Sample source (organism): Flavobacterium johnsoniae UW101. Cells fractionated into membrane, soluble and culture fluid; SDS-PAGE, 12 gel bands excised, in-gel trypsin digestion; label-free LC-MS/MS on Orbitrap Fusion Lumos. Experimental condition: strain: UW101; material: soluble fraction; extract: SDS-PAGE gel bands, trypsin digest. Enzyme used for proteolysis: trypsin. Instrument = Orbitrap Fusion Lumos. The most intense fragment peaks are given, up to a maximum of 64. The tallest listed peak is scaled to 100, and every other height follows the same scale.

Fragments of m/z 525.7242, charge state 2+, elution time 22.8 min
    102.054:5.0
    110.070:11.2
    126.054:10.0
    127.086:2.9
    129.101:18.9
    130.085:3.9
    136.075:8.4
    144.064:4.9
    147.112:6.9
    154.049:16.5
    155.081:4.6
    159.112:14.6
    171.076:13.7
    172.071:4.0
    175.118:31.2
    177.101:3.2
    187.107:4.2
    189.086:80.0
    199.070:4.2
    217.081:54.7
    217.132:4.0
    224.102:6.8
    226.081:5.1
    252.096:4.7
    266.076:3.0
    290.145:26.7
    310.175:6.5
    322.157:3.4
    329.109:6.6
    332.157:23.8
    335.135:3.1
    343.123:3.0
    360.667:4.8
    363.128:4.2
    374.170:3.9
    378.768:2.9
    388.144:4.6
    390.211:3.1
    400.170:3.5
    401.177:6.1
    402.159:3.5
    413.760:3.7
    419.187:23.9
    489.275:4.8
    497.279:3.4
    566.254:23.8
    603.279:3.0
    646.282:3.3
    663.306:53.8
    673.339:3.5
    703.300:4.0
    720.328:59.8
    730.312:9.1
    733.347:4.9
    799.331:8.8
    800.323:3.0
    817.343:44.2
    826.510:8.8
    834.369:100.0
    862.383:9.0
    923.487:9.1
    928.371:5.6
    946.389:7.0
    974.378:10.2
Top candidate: SENGPFEDR, 99%
Chemical formula: C43H63N13O18; Theoretical neutral mass: 1049.4414 Da; Error: -7.2 ppm; Intensity explained: 69%; Bond coverage: 7 of 8; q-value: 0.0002; Organism: Flavobacterium johnsoniae; Measured neutral mass: 1049.434 Da
Fragment annotation:
102.054 imm E
127.086 int GP-CO
155.081 int GP
172.071 int NG
175.118 y1
189.086 a2
199.070 b2-H2O
217.081 b2
290.145 y2
332.157 y5++
360.667 y6++
374.170 int PFE
388.144 b4
401.177 y3-H2O
402.159 y3-NH3
419.187 y3
566.254 y4
646.282 y5-NH3
663.306 y5
703.300 y6-NH3
720.328 y6
817.343 y7-NH3
834.369 y7
946.389 y8-NH3
Probably mixed in: SVEDEVTNR, 2+, precursor 524.75. Ions: b2 187.107, y3 390.211, y4 489.275, y6 733.347, y7 862.383